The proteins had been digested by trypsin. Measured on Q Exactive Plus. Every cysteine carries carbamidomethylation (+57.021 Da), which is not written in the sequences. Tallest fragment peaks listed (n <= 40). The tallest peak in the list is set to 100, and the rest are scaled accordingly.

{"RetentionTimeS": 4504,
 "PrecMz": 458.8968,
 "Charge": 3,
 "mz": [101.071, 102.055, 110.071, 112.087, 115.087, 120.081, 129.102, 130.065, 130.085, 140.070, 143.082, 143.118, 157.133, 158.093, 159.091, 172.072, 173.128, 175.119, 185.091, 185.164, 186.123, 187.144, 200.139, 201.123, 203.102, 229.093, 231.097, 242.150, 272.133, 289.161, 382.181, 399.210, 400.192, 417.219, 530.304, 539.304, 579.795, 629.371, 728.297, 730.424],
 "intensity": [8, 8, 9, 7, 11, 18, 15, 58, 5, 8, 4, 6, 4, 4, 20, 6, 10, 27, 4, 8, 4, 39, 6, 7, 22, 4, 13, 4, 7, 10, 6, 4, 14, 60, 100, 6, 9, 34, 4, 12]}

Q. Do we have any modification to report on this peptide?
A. None.

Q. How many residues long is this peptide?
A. Residues: 12.

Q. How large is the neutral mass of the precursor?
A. The neutral mass is 1373.669 Da, from (m/z − 1.00728) × 3.

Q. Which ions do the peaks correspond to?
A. 175.12 (y1), 289.16 (y2), 417.22 (y3), 530.30 (y4), 629.37 (y5), 730.42 (y6), 231.10 (b2), 158.09 (y1-17), 272.13 (y2-17), 399.21 (y3-18), 400.19 (y3-17), 728.30 (b7-18), 203.10 (a2), 172.07 (internal-NG), 173.13 (internal-TV-28), 201.12 (internal-TV), 229.09 (internal-NGG), 242.15 (internal-IQ), 101.07 (imm(Q)), 102.06 (imm(E)), 112.09 (imm(R-17)), 159.09 (imm(W))

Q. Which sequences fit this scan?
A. TENGGWTVIQNR (99%)